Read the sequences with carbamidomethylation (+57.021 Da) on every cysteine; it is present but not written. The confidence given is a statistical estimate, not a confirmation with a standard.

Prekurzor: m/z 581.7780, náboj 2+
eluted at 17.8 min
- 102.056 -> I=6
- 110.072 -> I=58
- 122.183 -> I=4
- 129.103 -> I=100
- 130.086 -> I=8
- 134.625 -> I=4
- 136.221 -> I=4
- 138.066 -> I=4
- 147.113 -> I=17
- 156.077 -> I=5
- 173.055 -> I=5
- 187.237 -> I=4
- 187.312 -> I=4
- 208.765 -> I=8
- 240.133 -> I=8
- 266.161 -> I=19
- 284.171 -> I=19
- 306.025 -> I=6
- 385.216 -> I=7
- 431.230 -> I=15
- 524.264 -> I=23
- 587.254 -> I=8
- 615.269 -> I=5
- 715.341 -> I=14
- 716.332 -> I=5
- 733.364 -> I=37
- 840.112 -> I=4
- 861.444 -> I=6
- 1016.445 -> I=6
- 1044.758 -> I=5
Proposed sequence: DGEKGQYTHK
Confidence: 99%
Chemical formula: C49H75N15O18; Matched intensity: 84%; Cleavages seen: 8 of 9; Precursor neutral mass: 1161.541 Da; Order taken from the database: G5-Q6
Marked peaks:
m/z 147.113: y1+
m/z 284.171: y2+
m/z 385.216: y3+
m/z 733.364: y6+
m/z 861.444: y7+
m/z 431.230: y7++
m/z 524.264: y9++
m/z 173.055: b2+
m/z 615.269: b6+
m/z 1016.445: b9+
m/z 129.103: y1-H2O+
m/z 130.086: y1-NH3+
m/z 266.161: y2-H2O+
m/z 715.341: y6-H2O+
m/z 716.332: y6-NH3+
m/z 102.056: imm E
m/z 110.072: imm H

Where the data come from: The sample was prepared from Homo sapiens. The sample: run type: fraction series; material: kidney cortex biopsy, pooled; fraction: gel slice 17. The protein sample was treated with trypsin for digestion. Note that the instrument was Q Exactive HF.